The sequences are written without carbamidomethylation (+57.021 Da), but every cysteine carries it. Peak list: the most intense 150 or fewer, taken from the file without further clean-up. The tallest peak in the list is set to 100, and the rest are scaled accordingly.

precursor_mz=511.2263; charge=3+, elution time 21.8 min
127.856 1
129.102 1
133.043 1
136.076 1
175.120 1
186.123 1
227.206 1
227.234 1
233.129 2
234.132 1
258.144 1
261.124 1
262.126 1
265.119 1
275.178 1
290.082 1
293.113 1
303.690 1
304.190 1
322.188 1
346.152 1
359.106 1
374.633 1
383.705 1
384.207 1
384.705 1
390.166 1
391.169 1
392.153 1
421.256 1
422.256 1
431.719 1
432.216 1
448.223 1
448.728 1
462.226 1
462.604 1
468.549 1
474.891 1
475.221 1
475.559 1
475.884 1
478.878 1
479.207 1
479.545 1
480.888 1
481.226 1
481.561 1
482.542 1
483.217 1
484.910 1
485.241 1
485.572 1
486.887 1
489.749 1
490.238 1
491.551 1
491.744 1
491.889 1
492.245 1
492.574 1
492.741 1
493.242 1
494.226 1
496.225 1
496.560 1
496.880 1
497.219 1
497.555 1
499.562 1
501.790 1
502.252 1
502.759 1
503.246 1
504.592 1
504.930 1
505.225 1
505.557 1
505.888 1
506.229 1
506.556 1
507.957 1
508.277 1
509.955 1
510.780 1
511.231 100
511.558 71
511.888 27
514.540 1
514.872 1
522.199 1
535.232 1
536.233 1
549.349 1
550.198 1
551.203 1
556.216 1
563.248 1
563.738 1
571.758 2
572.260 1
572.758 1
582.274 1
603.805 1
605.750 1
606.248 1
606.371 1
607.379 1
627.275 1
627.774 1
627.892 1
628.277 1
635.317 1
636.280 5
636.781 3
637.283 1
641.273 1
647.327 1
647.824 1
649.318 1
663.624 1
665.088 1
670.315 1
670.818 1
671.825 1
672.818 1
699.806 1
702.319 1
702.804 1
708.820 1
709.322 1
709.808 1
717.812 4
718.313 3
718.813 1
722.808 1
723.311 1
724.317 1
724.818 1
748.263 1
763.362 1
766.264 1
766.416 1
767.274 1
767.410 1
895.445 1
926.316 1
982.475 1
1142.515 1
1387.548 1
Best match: PYECSECGKVFR, probability 0.99
PTMs: only the fixed ones | Molecular formula: C65H98N18O21S2 | Calculated mass: 1530.6595 Da | Bond coverage: 11 of 11 | Precursor neutral mass: 1530.657 Da | Order not fixed by the main ion series: none
Peaks accounted for:
175.120 → y1 +R
322.188 → y2 +F
421.256 → y3 +V
549.349 → y4 +K
275.178 → y4++
606.371 → y5 +G
303.690 → y5++
383.705 → y6++ +C
895.445 → y7 +E
448.223 → y7++
982.475 → y8 +S
491.744 → y8++
1142.515 → y9 +C
571.758 → y9++
636.280 → y10++ +E
717.812 → y11++ +Y
478.878 → y11+++
261.124 → b2 +PY
390.166 → b3 +E
550.198 → b4 +C
766.264 → b6 +SE
556.216 → b9++ +CGK
605.750 → b10++ +V
563.248 → y9-NH3++
627.275 → y10-H2O++
748.263 → b6-H2O
233.129 → a2
522.199 → a4
505.225 → precursor-H2O+++
511.231 → precursor+++
186.123 → int. GK
265.119 → int. YE-CO
290.082 → int. EC
293.113 → int. YE
346.152 → int. CGK
133.043 → C(cam) immonium
136.076 → Y immonium
234.132 → a2 isotope
262.126 → b2 isotope
304.190 → y5++ isotope
384.207 → y6++ isotope
384.705 → y6++ 2nd isotope
391.169 → b3 isotope
422.256 → y3 isotope
448.728 → y7++ isotope
479.207 → y11+++ isotope
479.545 → y11+++ 2nd isotope
492.245 → y8++ isotope
505.557 → precursor-H2O+++ isotope
505.888 → precursor-H2O+++ 2nd isotope
551.203 → b4 isotope
572.260 → y9++ isotope
572.758 → y9++ 2nd isotope
606.248 → b10++ isotope
607.379 → y5 isotope
627.774 → y10-H2O++ isotope
628.277 → y10-H2O++ 2nd isotope
636.781 → y10++ isotope
637.283 → y10++ 2nd isotope
718.313 → y11++ isotope
718.813 → y11++ 2nd isotope
767.274 → b6 isotope

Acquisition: Conditions of this sample: run type: standard. Peptides were fragmented with HCD. No biological sample was used; the peptides were synthesised.